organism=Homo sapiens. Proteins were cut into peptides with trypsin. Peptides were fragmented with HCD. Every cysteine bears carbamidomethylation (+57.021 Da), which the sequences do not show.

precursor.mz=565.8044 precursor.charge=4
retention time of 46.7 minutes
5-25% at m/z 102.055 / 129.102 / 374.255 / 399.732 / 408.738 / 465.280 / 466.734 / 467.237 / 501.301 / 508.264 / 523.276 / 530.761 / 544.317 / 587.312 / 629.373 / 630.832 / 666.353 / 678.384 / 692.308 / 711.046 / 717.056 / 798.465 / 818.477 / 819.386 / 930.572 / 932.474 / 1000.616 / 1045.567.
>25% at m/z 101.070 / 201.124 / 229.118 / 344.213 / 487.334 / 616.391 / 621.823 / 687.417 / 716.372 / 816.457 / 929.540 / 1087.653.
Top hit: LDM[+15.9949]SARLELQSALEAEIRAK (very high, 99%)
Mods: oxidation on M3; Formula: C95H166N28O33S; Monoisotopic mass: 2259.1893 Da; Share of listed intensity explained: 72%; Neutral mass: 2259.188 Da
Labelled peaks: 374.255 -> y3, 487.334 -> y4, 616.391 -> y5, 687.417 -> y6, 344.213 -> y6(2+), 816.457 -> y7, 408.738 -> y7(2+), 929.540 -> y8, 465.280 -> y8(2+), 544.317 -> y10(2+), 716.372 -> y19(3+), 229.118 -> b2, 466.734 -> b8(2+), 523.276 -> b9(2+), 587.312 -> b10(2+), 129.102 -> y1-H2O, 798.465 -> y7-H2O, 399.732 -> y7-H2O(2+), 621.823 -> b11-H2O(2+), 201.124 -> a2, 101.070 -> Imm-Q, 102.055 -> Imm-E, 467.237 -> b8(2+) 13C